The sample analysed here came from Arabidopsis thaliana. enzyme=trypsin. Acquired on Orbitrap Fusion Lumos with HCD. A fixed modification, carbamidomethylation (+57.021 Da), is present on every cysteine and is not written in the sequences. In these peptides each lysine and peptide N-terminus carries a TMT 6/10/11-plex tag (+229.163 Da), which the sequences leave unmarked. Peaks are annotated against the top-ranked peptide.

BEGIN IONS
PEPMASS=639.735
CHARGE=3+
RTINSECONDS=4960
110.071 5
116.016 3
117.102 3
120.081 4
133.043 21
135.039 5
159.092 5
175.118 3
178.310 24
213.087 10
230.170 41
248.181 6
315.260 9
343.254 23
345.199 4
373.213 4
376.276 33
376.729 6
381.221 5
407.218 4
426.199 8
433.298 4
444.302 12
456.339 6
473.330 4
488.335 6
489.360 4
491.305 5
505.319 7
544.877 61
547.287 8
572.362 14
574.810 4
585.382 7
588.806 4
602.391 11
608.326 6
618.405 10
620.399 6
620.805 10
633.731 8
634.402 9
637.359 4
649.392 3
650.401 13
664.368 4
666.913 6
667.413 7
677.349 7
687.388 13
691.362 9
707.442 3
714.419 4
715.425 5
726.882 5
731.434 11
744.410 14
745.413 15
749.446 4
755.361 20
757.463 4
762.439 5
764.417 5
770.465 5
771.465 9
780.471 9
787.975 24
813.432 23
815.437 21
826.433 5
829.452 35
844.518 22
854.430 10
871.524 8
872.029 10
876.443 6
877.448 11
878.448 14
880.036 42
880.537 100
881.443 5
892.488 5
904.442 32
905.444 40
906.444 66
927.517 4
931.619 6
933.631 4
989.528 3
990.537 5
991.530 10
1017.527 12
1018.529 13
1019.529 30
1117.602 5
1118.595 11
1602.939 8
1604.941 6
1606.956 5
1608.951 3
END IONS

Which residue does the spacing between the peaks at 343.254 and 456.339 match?
Peak-to-peak difference 113.085; matches leucine or isoleucine (L/I), residue mass 113.084.

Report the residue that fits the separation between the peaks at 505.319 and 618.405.
The step is 113.086; leucine or isoleucine (L/I) has residue mass 113.084 and matches it.

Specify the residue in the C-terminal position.
K, that is, lysine.

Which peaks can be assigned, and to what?
376.276	y1 +K
505.319	y2 +E
618.405	y3 +L
488.335	y4²⁺ +K
544.877	y5²⁺ +L
602.391	y6²⁺ +D
666.913	y7²⁺ +E
731.434	y8²⁺ +E
787.975	y9²⁺ +L
343.254	b1 +L
456.339	b2 +L
585.382	b3 +E
714.419	b4 +E
829.452	b5 +D
650.401	b7²⁺ +LK
771.465	b9²⁺ +LE
315.260	a1
633.731	p-H2O³⁺
715.425	int(EDLK)
230.170	whole tag
667.413	y7²⁺ M+1

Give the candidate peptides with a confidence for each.
LLEEDLKLEK
Est. probability: 0.99

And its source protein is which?
(thale cress) hypothetical protein (AT9943_LOCUS15017, A0A7G2EVP2), residues 64 to 73 (shared; other genes: 8).

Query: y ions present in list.
y1, y2, y3, y4, y5, y6, y7, y8 and y9.